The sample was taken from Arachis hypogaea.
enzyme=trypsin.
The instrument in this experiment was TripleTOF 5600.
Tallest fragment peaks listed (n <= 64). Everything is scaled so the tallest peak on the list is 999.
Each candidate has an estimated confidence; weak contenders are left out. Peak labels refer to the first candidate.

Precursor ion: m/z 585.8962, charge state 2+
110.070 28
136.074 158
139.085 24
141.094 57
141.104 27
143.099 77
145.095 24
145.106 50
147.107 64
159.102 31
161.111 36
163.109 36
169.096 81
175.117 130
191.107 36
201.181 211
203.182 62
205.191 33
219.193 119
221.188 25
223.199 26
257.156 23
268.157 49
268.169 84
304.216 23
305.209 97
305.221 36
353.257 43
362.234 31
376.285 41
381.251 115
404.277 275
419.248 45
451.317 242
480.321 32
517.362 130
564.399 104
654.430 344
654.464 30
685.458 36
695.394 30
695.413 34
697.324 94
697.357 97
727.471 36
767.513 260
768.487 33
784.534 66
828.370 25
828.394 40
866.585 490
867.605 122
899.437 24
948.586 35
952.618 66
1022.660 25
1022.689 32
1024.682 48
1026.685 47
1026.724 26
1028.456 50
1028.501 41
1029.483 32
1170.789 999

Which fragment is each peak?
175.117 (y(1)), 257.156 (y(2)-NH3), 376.285 (a(1)), 381.251 (LPAV internal), 404.277 (b(1)), 517.362 (b(2)), 654.430 (y(6)), 685.458 (b(4)), 767.513 (y(7)), 784.534 (b(5)), 1170.789 (prec)

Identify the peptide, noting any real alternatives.
[iTRAQ8plex]-VLPAVIVR
Reliability: near certain, 98%